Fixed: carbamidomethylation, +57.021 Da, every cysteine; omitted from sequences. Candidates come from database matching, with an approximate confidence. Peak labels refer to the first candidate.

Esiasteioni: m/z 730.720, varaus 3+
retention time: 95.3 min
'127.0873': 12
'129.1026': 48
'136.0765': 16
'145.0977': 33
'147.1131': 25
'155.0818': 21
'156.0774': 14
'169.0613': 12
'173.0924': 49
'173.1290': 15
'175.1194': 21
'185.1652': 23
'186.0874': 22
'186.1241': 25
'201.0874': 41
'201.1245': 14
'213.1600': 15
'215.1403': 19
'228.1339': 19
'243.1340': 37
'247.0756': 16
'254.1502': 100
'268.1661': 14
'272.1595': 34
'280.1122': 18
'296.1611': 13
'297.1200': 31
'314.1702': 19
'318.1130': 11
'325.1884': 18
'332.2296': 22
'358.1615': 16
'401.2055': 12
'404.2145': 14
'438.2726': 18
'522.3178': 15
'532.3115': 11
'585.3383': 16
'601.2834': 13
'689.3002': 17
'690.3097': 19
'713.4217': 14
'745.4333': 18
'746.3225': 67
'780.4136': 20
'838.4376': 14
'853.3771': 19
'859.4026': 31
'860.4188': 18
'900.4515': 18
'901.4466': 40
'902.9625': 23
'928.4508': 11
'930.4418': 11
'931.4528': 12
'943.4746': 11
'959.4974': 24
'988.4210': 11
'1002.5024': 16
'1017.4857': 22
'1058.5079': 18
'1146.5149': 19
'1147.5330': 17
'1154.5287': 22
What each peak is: 147.1131 (y1) | 332.2296 (y3) | 532.3115 (y5) | 838.4376 (y16^2) | 902.9625 (y17^2) | 959.4974 (y18^2) | 173.0924 (b2) | 272.1595 (b3) | 129.1026 (y1-H2O) | 155.0818 (b2-H2O) | 254.1502 (b3-H2O) | 145.0977 (a2) | 401.2055 (int ESAI)
Best hit: ATVLESEGTRESAINVAEGKK with an M+1 precursor
Confidence: strong
Molecular formula: C91H157N27O35
Share of listed intensity explained: 29%
Protein: Stomatin-like protein 2, mitochondrial (STOML2, Q9UJZ1)
Location: 202-222
Observed mass: 2189.138 Da (M+1 peak)
Order taken from the database: A1-T2, S6-V16, A17-E18, G19-K20

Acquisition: The sample analysed here came from Homo sapiens. Sample details: strain: HEK293T; material: cells; method: Q Exactive, data-dependent MS/MS. Proteins were proteolysed with trypsin. Peptide fragmentation: HCD.